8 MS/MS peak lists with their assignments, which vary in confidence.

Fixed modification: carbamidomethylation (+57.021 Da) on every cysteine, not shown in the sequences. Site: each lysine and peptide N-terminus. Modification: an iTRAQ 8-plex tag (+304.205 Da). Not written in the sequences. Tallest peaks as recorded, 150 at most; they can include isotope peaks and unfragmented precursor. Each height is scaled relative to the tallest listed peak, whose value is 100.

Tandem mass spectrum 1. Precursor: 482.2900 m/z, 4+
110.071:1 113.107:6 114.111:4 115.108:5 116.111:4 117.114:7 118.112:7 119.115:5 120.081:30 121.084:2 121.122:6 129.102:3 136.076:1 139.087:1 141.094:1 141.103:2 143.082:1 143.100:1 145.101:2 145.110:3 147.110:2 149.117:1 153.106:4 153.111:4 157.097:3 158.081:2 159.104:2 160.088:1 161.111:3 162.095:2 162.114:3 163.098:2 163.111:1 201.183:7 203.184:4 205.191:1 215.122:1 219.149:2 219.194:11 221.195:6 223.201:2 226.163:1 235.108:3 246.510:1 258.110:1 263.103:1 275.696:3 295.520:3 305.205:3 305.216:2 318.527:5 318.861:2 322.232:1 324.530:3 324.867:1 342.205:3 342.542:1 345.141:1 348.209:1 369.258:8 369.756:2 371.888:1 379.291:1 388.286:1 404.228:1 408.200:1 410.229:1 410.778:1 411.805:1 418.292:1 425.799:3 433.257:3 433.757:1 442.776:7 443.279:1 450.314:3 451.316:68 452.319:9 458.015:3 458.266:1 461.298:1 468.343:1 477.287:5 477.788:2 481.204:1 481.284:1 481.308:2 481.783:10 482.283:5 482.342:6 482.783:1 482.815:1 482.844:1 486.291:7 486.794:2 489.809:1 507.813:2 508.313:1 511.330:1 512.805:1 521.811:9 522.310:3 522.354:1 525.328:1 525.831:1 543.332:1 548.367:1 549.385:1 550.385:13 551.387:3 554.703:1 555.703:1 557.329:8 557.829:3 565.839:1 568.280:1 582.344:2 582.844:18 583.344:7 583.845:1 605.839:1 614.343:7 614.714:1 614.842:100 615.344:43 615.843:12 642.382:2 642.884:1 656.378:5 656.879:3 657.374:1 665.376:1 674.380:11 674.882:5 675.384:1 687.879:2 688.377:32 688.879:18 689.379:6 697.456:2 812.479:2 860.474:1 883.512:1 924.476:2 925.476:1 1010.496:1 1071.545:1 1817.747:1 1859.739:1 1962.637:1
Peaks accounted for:
614.84	b6++
451.32	y1
615.34	b6++ M+1
688.38	b7++
688.88	b7++ M+1
550.39	y2
615.84	b6++ M+2
452.32	y1 M+1
521.81	b4++
557.33	b5++
369.26	b1++
118.11	reporter ion
117.11	reporter ion
486.29	b3++
442.78	b2++
121.12	reporter ion
689.38	b7++ M+2
113.11	reporter ion
115.11	reporter ion
119.12	reporter ion
477.29	b3-H2O++
114.11	reporter ion
116.11	reporter ion
433.26	y5-H2O++
522.31	b4++ M+1
275.70	y2++
551.39	y2 M+1
557.83	b5++ M+1
235.11	int. DF-CO
642.38	precursor+++
305.22	intact tag
812.48	y4
486.79	b3++ M+1
477.79	b3-H2O++ M+1
697.46	y3
369.76	b1++ M+1
345.14	int. SAAD
443.28	b2++ M+1
433.76	y5-H2O++ M+1
605.84	b6-H2O++
883.51	y5
226.16	y1++
263.10	int. DF
512.81	b4-H2O++
143.08	int. AA
258.11	int. AAD
Candidate: KM[Oxidation]SAADFVK with an M+1 precursor
Chance of being right: 99%
Observed mass: 1925.131 Da (M+1 peak)

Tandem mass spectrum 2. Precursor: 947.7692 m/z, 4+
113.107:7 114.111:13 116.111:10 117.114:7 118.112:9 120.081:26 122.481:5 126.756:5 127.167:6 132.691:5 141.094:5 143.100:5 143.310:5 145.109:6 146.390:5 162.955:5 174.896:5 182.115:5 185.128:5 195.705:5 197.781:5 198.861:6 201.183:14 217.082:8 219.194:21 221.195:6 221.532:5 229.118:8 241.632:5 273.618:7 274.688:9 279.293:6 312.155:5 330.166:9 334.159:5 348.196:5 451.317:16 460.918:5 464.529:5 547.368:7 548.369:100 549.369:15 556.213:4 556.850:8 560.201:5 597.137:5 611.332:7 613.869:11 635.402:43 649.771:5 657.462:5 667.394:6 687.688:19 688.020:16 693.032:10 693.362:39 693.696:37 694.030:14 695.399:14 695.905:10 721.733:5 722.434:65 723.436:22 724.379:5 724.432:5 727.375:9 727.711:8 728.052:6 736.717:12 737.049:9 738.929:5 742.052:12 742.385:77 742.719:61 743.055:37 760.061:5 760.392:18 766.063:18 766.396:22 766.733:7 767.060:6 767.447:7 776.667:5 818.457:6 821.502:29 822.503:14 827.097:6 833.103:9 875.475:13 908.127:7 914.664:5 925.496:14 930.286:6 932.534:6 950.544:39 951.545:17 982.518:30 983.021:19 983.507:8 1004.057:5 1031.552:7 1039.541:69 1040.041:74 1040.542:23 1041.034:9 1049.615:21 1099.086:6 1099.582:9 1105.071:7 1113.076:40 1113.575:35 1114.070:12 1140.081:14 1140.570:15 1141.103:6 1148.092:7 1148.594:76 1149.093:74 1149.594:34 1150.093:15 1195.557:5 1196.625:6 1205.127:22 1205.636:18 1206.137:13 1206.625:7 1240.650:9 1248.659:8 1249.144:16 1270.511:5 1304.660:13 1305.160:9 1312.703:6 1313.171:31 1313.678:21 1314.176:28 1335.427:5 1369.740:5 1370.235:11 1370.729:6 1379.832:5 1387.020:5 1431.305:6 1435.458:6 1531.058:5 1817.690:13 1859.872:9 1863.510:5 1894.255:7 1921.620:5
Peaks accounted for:
548.37	y2
1148.59	b15++
1149.09	b15++ M+1
1040.04	b13++ M+1
1039.54	b13++
722.43	y4
635.40	y3
1113.08	b14++
950.54	y6
1113.58	b14++ M+1
1149.59	b15++ M+2
1313.17	b18++
982.52	b12++
821.50	y5
1314.18	b18++ M+2
1040.54	b13++ M+2
723.44	y4 M+1
1205.13	b16++
1313.68	b18++ M+1
1049.62	y7
983.02	b12++ M+1
1205.64	b16++ M+1
951.55	y6 M+1
451.32	y1
1249.14	b17++ M+1
549.37	y2 M+1
1150.09	b15++ M+3
1140.57	b15-NH3++ M+1
695.40	b6++
1140.08	b15-NH3++
925.50	b11++
822.50	y5 M+1
114.11	reporter ion
1304.66	b18-NH3++
1206.14	b16++ M+2
1114.07	b14++ M+2
613.87	b5++
116.11	reporter ion
695.91	b6++ M+1
274.69	y2++
1041.03	b13++ M+3
118.11	reporter ion
1305.16	b18-NH3++ M+1
330.17	int. LSE
556.85	b4++
217.08	int. SE
229.12	int. VE
1248.66	b17++
983.51	b12++ M+2
117.11	reporter ion
113.11	reporter ion
1206.63	b16++ M+3
1196.63	b16-NH3++
932.53	y6-H2O
724.43	y4 M+2
312.16	int. LSE-H2O
185.13	int. AL
Candidate: FEKVNYSGTNTNNFALSELVEVSSPK with an M+1 precursor
Chance of being right: 99%
Observed mass: 3787.048 Da (M+1 peak)

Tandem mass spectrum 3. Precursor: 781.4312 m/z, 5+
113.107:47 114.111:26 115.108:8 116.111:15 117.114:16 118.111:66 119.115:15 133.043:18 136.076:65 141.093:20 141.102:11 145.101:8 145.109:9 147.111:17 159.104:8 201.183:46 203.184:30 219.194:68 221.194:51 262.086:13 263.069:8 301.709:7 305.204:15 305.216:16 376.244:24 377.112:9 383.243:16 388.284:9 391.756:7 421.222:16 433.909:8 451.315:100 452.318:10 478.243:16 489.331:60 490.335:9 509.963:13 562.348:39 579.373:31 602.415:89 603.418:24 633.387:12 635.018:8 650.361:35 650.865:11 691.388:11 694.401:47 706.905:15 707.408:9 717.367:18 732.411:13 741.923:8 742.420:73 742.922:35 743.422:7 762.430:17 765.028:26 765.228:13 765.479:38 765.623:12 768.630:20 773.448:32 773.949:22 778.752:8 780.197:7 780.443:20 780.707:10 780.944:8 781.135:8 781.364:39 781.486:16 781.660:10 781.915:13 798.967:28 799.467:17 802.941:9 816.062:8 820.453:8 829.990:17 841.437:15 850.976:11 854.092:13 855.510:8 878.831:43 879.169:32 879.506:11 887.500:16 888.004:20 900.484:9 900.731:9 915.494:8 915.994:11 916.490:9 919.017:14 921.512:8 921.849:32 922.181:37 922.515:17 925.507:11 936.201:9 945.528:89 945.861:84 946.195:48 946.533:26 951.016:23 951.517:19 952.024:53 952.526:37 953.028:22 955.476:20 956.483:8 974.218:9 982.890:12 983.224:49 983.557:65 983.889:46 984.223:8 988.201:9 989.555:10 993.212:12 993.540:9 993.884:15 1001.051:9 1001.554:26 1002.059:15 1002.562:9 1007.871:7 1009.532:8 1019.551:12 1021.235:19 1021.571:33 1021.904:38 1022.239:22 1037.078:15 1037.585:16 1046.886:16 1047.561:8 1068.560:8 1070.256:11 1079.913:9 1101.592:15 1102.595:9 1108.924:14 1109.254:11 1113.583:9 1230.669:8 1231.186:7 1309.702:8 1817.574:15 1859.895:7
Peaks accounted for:
451.32	y1
602.42	b3
945.53	b17+++
945.86	b17+++ M+1
118.11	reporter ion
136.08	immonium Y
983.56	b18+++ M+1
489.33	b2
952.02	b11++
983.22	b18+++
946.20	b17+++ M+2
113.11	reporter ion
694.40	y3
983.89	b18+++ M+2
878.83	b15+++
562.35	y2-NH3
1021.90	b19+++ M+2
765.48	b4
922.18	b16+++ M+1
952.53	b11++ M+1
1021.57	b19+++ M+1
921.85	b16+++
879.17	b15+++ M+1
773.45	b8++
579.37	y2
114.11	reporter ion
946.53	b17+++ M+3
1001.55	b12++
376.24	b1
603.42	b3 M+1
951.02	y11++
953.03	b11++ M+2
773.95	b8++ M+1
1022.24	b19+++ M+3
955.48	y5
888.00	b10++ M+1
951.52	y11++ M+1
1021.24	b19+++
133.04	immonium C(cam)
762.43	int. AEKE
829.99	b9++
922.52	b16+++ M+2
117.11	reporter ion
478.24	y5++
305.22	intact tag
887.50	b10++
1037.59	b13++ M+1
421.22	y4++
119.12	reporter ion
1101.59	b14++
841.44	y4
116.11	reporter ion
1037.08	b13++
993.88	y18+++ M+2
1002.06	b12++ M+1
919.02	y11-CH4SO++
262.09	int. NM[Oxidation]
993.21	y18+++
633.39	int. AEK
925.51	b5
850.98	y9++
1070.26	b20+++
915.99	y10++ M+1
691.39	int. EKE
879.51	b15+++ M+2
452.32	y1 M+1
1113.58	b7
377.11	int. NM[Oxidation]D
916.49	y10++ M+2
1002.56	b12++ M+2
993.54	y18+++ M+1
490.34	b2 M+1
915.49	y10++
984.22	b18+++ M+3
956.48	y5 M+1
115.11	reporter ion
1068.56	y6
263.07	int. M[Oxidation]D
Candidate: ALLYCSTKLDEVAEKEAINM[Oxidation]DQK with an M+1 precursor
Chance of being right: 99%
Observed mass: 3902.120 Da (M+1 peak)

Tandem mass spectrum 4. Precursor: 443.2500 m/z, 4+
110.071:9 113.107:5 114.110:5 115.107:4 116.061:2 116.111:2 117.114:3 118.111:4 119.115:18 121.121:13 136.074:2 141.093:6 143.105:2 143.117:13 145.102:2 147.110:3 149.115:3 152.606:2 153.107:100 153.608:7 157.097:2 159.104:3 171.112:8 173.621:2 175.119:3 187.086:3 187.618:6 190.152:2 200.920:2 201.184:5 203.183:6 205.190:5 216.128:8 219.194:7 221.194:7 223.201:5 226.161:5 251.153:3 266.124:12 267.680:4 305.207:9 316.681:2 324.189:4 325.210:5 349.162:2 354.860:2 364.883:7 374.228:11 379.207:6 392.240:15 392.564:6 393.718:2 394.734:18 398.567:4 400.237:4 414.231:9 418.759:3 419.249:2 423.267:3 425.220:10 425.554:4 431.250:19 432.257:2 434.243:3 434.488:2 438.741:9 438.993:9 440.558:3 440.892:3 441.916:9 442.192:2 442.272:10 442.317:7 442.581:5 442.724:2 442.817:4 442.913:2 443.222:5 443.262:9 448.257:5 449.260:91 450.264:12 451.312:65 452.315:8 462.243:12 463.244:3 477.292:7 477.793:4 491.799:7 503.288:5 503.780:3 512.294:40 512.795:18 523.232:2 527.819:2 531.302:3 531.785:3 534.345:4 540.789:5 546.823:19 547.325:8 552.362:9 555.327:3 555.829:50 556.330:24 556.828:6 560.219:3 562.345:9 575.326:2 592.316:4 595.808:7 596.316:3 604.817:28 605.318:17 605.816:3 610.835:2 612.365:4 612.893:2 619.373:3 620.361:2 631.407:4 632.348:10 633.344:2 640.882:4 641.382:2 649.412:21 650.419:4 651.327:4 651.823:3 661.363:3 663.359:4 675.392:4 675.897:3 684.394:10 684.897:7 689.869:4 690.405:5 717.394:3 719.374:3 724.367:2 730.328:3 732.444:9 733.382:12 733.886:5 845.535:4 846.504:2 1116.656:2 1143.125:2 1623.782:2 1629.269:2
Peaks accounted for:
449.26	b2
451.31	y1
555.83	y8-H3PO4++
512.29	b8-H3PO4++
604.82	y8++
556.33	y8-H3PO4++ M+1
649.41	y3
431.25	b2-H2O
119.12	reporter ion
512.80	b8-H3PO4++ M+1
605.32	y8++ M+1
392.24	b1
143.12	int. GI-CO
121.12	reporter ion
266.12	int. GAH
450.26	b2 M+1
110.07	immonium H
732.44	y4-H3PO4
305.21	intact tag
438.99	precursor-NH3++++
438.74	precursor-H2O++++
562.35	b3
552.36	y2
414.23	b6++
452.32	y1 M+1
171.11	int. GI
595.81	y8-H2O++
491.80	y6-H3PO4++
379.21	int. IGAH
556.83	y8-H3PO4++ M+2
226.16	y1++
690.41	b5
113.11	reporter ion
114.11	reporter ion
325.21	y3++
540.79	y6++
640.88	y10-H3PO4++
845.54	y5-H3PO4
689.87	y10++
115.11	reporter ion
631.41	y3-H2O
650.42	y3 M+1
267.68	y2-H2O++
612.37	y9-H3PO4++
118.11	reporter ion
534.35	a3
651.33	b10-H2O++
605.82	y8++ M+2
117.11	reporter ion
531.79	y6-H2O++
619.37	b4
596.32	y8-H2O++ M+1
423.27	y5-H3PO4++
418.76	precursor-H3PO4++++
661.36	y9++
651.82	b10-H2O++ M+1
641.38	y10-H3PO4++ M+1
432.26	b2-H2O M+1
116.11	reporter ion
Candidate: SGIGAHLT[Phospho]PTK
Chance of being right: 99%
Observed mass: 1768.971 Da

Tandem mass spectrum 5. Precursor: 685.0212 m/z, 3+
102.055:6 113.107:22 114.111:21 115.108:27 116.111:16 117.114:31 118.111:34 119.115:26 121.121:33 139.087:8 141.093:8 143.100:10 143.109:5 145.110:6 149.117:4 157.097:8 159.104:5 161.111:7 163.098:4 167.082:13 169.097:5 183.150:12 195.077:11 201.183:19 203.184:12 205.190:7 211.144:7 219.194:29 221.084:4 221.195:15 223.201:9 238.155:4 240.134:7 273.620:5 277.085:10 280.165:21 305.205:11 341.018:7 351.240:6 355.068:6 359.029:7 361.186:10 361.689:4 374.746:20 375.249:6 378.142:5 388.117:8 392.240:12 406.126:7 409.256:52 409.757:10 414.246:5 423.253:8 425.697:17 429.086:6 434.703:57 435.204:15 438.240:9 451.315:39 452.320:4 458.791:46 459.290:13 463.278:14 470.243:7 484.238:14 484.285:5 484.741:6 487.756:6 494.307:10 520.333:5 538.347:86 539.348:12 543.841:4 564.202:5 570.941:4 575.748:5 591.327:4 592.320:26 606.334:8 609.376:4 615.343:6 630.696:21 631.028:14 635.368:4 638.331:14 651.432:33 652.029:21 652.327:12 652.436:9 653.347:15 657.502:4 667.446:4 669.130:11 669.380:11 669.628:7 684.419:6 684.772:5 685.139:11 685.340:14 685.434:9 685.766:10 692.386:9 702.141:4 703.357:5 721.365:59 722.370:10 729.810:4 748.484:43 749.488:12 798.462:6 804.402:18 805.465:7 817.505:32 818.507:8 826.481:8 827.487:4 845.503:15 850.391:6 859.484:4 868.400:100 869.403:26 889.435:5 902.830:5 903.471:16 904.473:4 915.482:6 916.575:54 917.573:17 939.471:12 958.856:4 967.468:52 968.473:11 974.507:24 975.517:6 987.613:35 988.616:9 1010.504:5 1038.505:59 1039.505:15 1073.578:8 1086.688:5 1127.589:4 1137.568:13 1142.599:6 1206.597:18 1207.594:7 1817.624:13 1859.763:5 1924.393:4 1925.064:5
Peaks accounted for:
868.40	b5
538.35	y2
721.37	b4
1038.51	b7
916.58	y6-H3PO4
967.47	b6
409.26	y5-H3PO4++
458.79	y6-H3PO4++
748.48	y4
451.32	y1
987.61	y7-H3PO4
118.11	reporter ion
651.43	y3
121.12	reporter ion
817.51	y5-H3PO4
117.11	reporter ion
115.11	reporter ion
869.40	b5 M+1
592.32	b3
119.12	reporter ion
974.51	b7-CH4SO
113.11	reporter ion
114.11	reporter ion
652.03	precursor-H3PO4+++
374.75	y4++
804.40	b5-CH4SO
1206.60	b9-H3PO4
917.57	y6-H3PO4 M+1
903.47	b6-CH4SO
116.11	reporter ion
1039.51	b7 M+1
463.28	b2
459.29	y6-H3PO4++ M+1
1137.57	b8
392.24	b1
939.47	a6
539.35	y2 M+1
183.15	int. PL-CO
749.49	y4 M+1
968.47	b6 M+1
277.09	int. EM[Oxidation]
494.31	y7-H3PO4++
409.76	y5-H3PO4++ M+1
722.37	b4 M+1
988.62	y7-H3PO4 M+1
652.44	y3 M+1
1073.58	b8-CH4SO
388.12	int. EEM[Oxidation]-H2O
818.51	y5-H3PO4 M+1
406.13	int. EEM[Oxidation]
211.14	int. PL
1207.59	b9-H3PO4 M+1
975.52	b7-CH4SO M+1
102.06	immonium E
375.25	y4++ M+1
915.48	y5
850.39	b5-H2O
378.14	int. S[Phospho]PL
703.36	b4-H2O
1010.50	a7
520.33	y2-H2O
1086.69	y8-H3PO4
543.84	y8-H3PO4++
452.32	y1 M+1
904.47	b6-CH4SO M+1
Candidate: SAEEM[Oxidation]VAVS[Phospho]PLSK with an M+1 precursor
Chance of being right: 99%
Observed mass: 2052.042 Da (M+1 peak)

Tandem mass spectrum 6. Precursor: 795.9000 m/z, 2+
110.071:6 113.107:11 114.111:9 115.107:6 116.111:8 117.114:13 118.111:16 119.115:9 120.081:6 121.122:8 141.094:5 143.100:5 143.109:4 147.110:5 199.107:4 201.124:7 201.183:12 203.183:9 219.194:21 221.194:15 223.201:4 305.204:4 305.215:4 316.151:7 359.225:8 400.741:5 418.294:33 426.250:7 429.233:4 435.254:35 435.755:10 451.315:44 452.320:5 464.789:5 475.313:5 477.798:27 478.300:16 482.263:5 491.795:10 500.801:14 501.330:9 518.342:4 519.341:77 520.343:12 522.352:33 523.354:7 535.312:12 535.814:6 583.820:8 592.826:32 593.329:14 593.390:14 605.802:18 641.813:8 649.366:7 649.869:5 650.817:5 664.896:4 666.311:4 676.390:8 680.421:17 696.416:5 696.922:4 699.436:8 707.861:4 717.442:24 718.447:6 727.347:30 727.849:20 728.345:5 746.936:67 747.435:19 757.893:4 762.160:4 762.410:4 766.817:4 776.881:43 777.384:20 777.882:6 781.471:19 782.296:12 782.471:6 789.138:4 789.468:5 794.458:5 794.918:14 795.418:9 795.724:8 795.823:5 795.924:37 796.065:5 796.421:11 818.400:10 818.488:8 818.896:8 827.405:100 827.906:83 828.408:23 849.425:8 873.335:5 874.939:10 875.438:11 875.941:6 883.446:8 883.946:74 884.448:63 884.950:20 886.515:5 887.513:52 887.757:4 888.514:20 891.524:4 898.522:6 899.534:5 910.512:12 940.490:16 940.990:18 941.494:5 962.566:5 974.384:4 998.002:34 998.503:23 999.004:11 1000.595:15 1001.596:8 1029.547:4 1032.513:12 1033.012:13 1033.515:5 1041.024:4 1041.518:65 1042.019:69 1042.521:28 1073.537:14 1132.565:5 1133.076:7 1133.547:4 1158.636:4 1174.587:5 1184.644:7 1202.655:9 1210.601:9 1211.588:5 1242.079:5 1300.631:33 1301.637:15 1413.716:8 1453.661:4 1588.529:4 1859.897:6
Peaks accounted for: no assignments
Candidate: no confident match
Observed mass: 1589.785 Da

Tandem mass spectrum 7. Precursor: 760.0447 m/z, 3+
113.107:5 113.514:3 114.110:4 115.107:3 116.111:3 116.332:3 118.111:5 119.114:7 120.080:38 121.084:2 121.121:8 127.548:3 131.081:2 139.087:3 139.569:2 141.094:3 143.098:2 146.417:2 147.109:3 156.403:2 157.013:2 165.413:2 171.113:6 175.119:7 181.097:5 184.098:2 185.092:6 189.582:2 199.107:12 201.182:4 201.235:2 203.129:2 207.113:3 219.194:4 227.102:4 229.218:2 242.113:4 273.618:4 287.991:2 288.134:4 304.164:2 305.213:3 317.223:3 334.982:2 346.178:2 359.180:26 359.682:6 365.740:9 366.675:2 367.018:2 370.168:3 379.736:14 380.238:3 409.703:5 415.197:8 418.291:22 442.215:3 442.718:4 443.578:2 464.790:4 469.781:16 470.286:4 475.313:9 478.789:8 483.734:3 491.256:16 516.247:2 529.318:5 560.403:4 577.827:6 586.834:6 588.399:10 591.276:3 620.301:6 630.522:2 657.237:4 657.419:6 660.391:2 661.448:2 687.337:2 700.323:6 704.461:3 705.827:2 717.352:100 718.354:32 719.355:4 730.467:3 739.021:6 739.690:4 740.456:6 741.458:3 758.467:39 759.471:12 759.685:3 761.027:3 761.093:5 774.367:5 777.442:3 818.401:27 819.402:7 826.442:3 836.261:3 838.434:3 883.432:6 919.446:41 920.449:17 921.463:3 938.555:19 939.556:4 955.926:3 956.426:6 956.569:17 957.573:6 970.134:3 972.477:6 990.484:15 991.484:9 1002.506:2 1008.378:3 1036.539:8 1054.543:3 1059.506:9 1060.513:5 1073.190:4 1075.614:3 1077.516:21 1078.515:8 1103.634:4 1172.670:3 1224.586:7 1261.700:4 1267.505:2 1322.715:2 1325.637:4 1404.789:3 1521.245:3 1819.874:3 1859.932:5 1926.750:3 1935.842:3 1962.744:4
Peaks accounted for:
717.35	y6
919.45	y8
718.35	y6 M+1
818.40	y7
359.18	y6++
1077.52	y10
920.45	y8 M+1
956.57	b7-H3PO4
491.26	y4
990.48	y9
199.11	int. TP
588.40	b3
1059.51	y10-H2O
475.31	b2
991.48	y9 M+1
1078.52	y10 M+1
1036.54	b7-H2O
121.12	reporter ion
819.40	y7 M+1
119.11	reporter ion
175.12	y1
1224.59	y11
359.68	y6++ M+1
171.11	int. GI
957.57	b7-H3PO4 M+1
700.32	y6-NH3
657.42	b4-H3PO4
620.30	y5
972.48	y9-H2O
409.70	y7++
113.11	reporter ion
118.11	reporter ion
1060.51	y10-H2O M+1
181.10	int. TP-H2O
1103.63	b8-H3PO4
227.10	int. PE
1325.64	y12
719.36	y6 M+2
114.11	reporter ion
560.40	a3
1261.70	b10-H3PO4
1054.54	b7
305.21	intact tag
115.11	reporter ion
116.11	reporter ion
921.46	y8 M+2
838.43	b5-H2O
346.18	int. PTF
Candidate: IGIS[Phospho]TPTFSATTPESTQR
Chance of being right: 60%
Alternatives: IGIST[Phospho]PTFSATTPESTQR (40%)
The fragments leave the site open.
Observed mass: 2277.112 Da

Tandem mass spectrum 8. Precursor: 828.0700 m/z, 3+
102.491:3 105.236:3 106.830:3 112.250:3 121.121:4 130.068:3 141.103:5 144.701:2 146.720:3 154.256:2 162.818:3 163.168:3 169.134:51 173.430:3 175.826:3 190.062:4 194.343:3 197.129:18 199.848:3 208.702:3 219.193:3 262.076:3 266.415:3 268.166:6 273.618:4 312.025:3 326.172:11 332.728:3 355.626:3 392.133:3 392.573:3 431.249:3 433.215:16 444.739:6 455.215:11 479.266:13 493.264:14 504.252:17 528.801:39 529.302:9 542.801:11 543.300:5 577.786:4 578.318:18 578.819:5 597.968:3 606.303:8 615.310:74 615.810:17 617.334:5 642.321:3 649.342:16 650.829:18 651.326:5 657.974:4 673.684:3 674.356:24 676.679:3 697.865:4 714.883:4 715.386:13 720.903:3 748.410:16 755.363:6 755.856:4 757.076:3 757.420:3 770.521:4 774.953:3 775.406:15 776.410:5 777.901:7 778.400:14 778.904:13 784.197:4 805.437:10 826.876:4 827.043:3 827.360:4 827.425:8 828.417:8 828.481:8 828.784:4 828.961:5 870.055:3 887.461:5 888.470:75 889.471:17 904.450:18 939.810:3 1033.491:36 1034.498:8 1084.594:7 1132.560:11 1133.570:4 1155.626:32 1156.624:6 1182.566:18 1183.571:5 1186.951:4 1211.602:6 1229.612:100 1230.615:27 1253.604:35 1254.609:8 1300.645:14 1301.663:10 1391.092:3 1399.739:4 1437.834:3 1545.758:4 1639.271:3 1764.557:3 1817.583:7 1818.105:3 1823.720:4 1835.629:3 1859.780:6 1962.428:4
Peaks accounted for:
1229.61	y13
888.47	b7-H3PO4
615.31	y13++
169.13	int. PV-CO
1033.49	y11
1253.60	b10
1155.63	b10-H3PO4
1230.62	y13 M+1
674.36	y8
650.83	y14++
1182.57	b9
904.45	y10
197.13	int. PV
615.81	y13++ M+1
504.25	y6
889.47	b7-H3PO4 M+1
748.41	b5
433.22	y5
649.34	b4
775.41	y9
1300.65	y14
1132.56	y12
326.17	int. PVE
455.22	int. PVEE
1301.66	y14 M+1
805.44	b6
1254.61	b10 M+1
1034.50	y11 M+1
606.30	y13-H2O++
1084.59	b9-H3PO4
268.17	int. PVA
1211.60	y13-H2O
1156.62	b10-H3PO4 M+1
1183.57	b9 M+1
651.33	y14++ M+1
776.41	y9 M+1
617.33	y7
1133.57	y12 M+1
121.12	reporter ion
642.32	y14-NH3++
Candidate: TAGDVGT[Phospho]PVAPVEETGLAGSGGR
Chance of being right: 99%
Observed mass: 2481.188 Da

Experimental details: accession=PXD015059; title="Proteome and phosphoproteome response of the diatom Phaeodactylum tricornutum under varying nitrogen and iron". The sample was sourced from Phaeodactylum tricornutum. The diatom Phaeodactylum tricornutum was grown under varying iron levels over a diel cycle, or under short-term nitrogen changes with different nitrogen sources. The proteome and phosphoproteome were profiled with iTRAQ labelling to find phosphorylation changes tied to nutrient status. The instrument was LTQ Orbitrap Velos.